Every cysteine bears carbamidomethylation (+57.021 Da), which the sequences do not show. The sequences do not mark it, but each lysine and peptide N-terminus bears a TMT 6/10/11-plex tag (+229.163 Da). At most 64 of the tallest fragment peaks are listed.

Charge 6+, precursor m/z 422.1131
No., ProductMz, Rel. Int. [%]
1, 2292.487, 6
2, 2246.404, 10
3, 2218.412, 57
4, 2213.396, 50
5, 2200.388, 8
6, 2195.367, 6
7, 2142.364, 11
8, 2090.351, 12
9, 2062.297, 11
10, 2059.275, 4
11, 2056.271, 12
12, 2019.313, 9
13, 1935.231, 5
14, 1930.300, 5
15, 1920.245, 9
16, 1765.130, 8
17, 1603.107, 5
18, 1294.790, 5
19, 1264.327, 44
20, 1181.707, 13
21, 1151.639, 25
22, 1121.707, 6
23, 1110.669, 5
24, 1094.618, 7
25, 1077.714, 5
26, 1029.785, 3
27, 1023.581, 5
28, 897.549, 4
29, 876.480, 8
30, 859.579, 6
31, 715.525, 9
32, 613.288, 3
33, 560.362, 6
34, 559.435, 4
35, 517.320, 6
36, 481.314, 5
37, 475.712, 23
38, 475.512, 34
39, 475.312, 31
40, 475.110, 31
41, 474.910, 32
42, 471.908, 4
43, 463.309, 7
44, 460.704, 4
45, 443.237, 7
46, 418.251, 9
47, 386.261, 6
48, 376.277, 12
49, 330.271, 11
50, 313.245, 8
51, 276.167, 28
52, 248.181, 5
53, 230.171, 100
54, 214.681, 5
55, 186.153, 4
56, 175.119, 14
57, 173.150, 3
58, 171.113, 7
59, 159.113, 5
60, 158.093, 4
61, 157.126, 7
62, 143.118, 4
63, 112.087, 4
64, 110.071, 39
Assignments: 112.087 (immonium R-NH3), 158.093 (y1-NH3+), 175.119 (y1+), 230.171 (tag ion), 443.237 (y4+), 559.435 (a1+), 897.549 (y6+), 1029.785 (a3+), 1264.327 (precursor++)
Hits:
* KKLSEKPKPNGR (0.90)
PTMs: only the fixed ones; Molecular formula: C100[13C]20H208N25[15N]5O27; Calculated monoisotopic mass: 2526.6348 Da; Mass error: +0.1 ppm; Intensity explained: 22%; Bonds covered: 3 of 11; Organism: Homo sapiens; Observed mass: 2526.635 Da; Order not shown by the fragments: K1-K6, P7-K8, P9-G11

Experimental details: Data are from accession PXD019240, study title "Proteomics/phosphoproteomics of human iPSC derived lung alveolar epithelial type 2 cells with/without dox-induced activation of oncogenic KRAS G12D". Species sampled: Homo sapiens. The sample: strain: iPSC line with NKX2-1 GFP and SFTPC tdTomato reporters; material: iPSC-derived alveolar epithelial type 2 cells; genotype: doxycycline-inducible KRAS G12D in AAVS1; extract: whole proteome; tmt mix: doxycycline vs vehicle. The proteins were cleaved with trypsin. Recorded on Q Exactive HF-X. Fragment peaks have been charge-reduced to 1+ wherever their charge could be determined.